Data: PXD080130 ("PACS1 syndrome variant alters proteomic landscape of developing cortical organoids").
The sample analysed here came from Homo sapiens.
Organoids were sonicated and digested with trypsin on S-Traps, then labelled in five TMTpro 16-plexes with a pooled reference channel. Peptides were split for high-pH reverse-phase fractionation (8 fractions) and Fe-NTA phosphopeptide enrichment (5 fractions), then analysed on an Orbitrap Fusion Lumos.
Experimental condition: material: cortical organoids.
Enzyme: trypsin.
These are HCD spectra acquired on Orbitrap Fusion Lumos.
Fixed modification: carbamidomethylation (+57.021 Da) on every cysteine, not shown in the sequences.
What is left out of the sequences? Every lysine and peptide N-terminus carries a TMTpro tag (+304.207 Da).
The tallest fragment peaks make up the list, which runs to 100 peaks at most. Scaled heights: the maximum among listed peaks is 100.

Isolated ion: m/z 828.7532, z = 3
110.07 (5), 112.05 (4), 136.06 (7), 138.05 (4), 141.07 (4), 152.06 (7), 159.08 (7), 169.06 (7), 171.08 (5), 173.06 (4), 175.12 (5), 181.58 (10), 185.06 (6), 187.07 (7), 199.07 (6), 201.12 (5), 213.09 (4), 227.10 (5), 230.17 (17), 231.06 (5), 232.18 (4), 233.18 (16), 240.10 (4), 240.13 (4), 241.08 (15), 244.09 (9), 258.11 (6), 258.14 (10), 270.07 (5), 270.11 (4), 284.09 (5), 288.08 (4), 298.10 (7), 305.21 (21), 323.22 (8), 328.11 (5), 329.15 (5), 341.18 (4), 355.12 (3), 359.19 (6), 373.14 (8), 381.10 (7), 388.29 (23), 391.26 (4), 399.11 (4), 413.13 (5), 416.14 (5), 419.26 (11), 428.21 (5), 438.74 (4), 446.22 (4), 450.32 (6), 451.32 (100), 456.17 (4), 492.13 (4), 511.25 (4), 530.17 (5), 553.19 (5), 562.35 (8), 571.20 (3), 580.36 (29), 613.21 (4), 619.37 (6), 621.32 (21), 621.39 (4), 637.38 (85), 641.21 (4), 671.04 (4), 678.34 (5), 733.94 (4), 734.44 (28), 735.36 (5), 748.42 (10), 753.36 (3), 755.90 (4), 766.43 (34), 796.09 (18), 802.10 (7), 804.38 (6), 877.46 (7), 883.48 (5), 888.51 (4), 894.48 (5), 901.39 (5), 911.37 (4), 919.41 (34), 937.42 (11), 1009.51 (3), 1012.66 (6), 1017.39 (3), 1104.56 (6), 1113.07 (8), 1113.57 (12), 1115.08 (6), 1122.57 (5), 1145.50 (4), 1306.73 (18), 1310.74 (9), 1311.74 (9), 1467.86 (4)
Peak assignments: 305.21: tag ion, 391.26: a1, 419.26: b1, 451.32: y1, 562.35: y2-H2O, 580.36: y2, 621.32: b3, 621.39: y5^2+, 678.34: b4, 734.44: y7^2+, 735.36: b5, 796.09: precursor-H3PO4^3+, 804.38: b6-H3PO4, 883.48: y11-H3PO4^2+, 888.51: internal PETQK, 919.41: b7-H3PO4, 1012.66: y3, 1017.39: b7, 1145.50: b9-H3PO4, 1467.86: y7
Best match: NSDGGS(ph)DPETQKEK
Estimated confidence: 0.99
Runners-up: nothing close
Theoretical neutral mass: 2483.2363 Da | Precursor mass error: +0.6 ppm | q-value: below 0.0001 | Measured neutral mass: 2483.238 Da